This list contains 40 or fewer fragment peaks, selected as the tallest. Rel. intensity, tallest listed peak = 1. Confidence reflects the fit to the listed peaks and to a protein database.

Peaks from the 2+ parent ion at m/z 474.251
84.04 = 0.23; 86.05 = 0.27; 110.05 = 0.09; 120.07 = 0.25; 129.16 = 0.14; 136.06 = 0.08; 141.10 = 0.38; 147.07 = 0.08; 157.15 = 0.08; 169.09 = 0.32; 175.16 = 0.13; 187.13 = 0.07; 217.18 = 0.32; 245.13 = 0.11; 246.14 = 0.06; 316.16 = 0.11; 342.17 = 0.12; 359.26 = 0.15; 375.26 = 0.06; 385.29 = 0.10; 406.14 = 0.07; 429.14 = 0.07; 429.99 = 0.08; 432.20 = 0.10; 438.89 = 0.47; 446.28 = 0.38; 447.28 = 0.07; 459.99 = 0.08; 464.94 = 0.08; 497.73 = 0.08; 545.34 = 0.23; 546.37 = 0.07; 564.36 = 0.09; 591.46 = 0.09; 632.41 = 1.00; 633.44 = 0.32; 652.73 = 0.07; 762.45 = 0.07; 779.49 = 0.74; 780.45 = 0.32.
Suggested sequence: APFSVSPSR [99%]
Chemical formula: C42H66N12O13 | Calculated mass: 946.4872 Da | Matched intensity: 73% | Bond coverage: 7 of 8 | From protein: Uncharacterized protein (TGME49_247050, S8EV82) | Species: Toxoplasma gondii | Residues the ladder does not order: P7-S8
Peak assignments: 632.41 (y(6)), 779.49 (y(7)), 438.89 (y(8)(2+)), 446.28 (y(4)), 141.10 (a(2)), 633.44 (y(6)+i), 169.09 (b(2)), 780.45 (y(7)+i), 120.07 (immonium F), 545.34 (y(5)), 359.26 (y(3)), 175.16 (y(1)), 342.17 (y(3)-NH3), 316.16 (b(3)), 245.13 (y(2)-NH3), 385.29 (b(4)-H2O), 429.99 (y(8)-H2O(2+)), 157.15 (y(1)-H2O), 762.45 (y(7)-NH3), 447.28 (y(4)+i), 546.37 (y(5)+i), 375.26 (a(4))

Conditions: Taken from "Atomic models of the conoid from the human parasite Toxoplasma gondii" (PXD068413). The sample is from Toxoplasma gondii. Protease used: trypsin. Run on Orbitrap Eclipse. Fragment tolerance: 0.5 m/z.